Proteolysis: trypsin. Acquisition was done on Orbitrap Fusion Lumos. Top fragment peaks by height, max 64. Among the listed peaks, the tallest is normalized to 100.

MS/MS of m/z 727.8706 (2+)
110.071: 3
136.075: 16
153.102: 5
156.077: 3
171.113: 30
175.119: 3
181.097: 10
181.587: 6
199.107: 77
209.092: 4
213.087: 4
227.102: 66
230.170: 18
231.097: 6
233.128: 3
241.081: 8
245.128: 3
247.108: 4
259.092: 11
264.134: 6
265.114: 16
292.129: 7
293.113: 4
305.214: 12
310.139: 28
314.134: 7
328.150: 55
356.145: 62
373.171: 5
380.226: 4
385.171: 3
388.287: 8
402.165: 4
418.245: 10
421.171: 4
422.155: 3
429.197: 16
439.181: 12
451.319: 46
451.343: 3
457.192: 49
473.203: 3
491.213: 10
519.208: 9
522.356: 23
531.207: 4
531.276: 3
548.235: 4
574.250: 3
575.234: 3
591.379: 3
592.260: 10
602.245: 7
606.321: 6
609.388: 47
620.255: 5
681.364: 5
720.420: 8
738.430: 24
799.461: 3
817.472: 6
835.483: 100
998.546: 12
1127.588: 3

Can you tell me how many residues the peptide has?
It has 10 residues.

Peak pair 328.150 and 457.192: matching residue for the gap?
Taking the difference yields 129.042, in agreement with glutamate (E), residue mass 129.043.

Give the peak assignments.
451.319 = y1 +K[+304.2071] | 522.356 = y2 +A | 609.388 = y3 +S | 738.430 = y4 +E | 835.483 = y5 +P | 418.245 = y5++ | 998.546 = y6 +Y | 1127.588 = y7 +E | 199.107 = b2 +TP | 328.150 = b3 +E | 457.192 = b4 +E | 620.255 = b5 +Y | 591.379 = y3-H2O | 720.420 = y4-H2O | 817.472 = y5-H2O | 181.097 = b2-H2O | 310.139 = b3-H2O | 439.181 = b4-H2O | 602.245 = b5-H2O | 171.113 = a2 | 429.197 = a4 | 592.260 = a5 | 209.092 = internal PE-H2O | 227.102 = internal PE | 231.097 = internal EE-CO | 241.081 = internal EE-H2O | 259.092 = internal EE | 293.113 = internal EY | 314.134 = internal PES | 356.145 = internal PEE | 385.171 = internal PESA | 422.155 = internal EEY | 519.208 = internal PEEY | 136.075 = immonium Y | 305.214 = whole tag

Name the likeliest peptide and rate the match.
TPEEYPESAK[+304.2071]
How sure: 99%